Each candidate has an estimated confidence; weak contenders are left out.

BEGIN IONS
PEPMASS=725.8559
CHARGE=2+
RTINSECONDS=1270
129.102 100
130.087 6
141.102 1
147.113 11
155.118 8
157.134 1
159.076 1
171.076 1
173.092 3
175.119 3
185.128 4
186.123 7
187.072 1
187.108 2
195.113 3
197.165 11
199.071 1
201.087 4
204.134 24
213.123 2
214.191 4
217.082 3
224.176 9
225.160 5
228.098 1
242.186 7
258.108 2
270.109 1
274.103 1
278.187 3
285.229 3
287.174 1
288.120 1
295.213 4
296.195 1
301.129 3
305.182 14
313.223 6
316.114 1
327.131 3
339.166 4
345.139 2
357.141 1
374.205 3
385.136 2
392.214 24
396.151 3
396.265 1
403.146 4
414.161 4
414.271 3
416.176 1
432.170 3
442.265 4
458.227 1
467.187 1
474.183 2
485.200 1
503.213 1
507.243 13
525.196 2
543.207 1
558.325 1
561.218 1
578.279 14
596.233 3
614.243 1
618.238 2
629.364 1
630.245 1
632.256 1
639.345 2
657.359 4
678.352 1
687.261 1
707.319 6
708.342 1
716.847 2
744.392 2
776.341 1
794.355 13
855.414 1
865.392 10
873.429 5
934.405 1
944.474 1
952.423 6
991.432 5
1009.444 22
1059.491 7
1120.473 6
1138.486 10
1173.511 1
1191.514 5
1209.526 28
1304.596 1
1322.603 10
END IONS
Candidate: KLAEGSASEADSTGK, confident
Precursor mass error: +1.7 ppm; Share of listed intensity explained: 84%; Protein match: Methyl-accepting transducer domain-containing protein (TDE_2585, Q73K32); Position in protein: 624-638; Organism: Treponema denticola; Precursor neutral mass: 1449.697 Da; Order not fixed by the main ion series: none
Marked peaks:
129.102,y1-H2O
1209.526,y13
204.134,y2
392.214,y4
1009.444,y11
578.279,y6
305.182,y3
794.355,y8
507.243,y5
147.113,y1
865.392,y9
1138.486,y12
1322.603,y14
224.176,b2-H2O
186.123,y2-H2O
1059.491,b11
242.186,b2
707.319,y7
130.087,y1-NH3
952.423,y10
1120.473,y12-H2O
313.223,b3
873.429,b9
1191.514,y13-H2O
991.432,y11-H2O
225.160,b2-NH3
201.087,int AE
295.213,b3-H2O
442.265,b4
185.128,int LA
657.359,b7
214.191,a2
403.146,int SEAD
285.229,a3
374.205,y4-H2O
173.092,int AE-CO
414.271,a4
217.082,int SE
345.139,int AEGS
258.108,int AEG
187.108,y2-NH3
744.392,b8
639.345,b7-H2O
716.847,precursor-H2O^2
287.174,y3-H2O
159.076,int SA
274.103,int EGS
270.109,int ASE-H2O
776.341,y8-H2O
157.134,int LA-CO
199.071,int SE-H2O
187.072,int EG
288.120,int ASE
1304.596,b14
855.414,b9-H2O
316.114,int EAD
934.405,y10-H2O
944.474,b10
629.364,a7
296.195,b3-NH3

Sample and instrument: Taxonomy: Treponema denticola ATCC 35405. Sample details: strain: ATCC 35405. Protein digestion was performed with trypsin. Analysis was carried out on Q Exactive.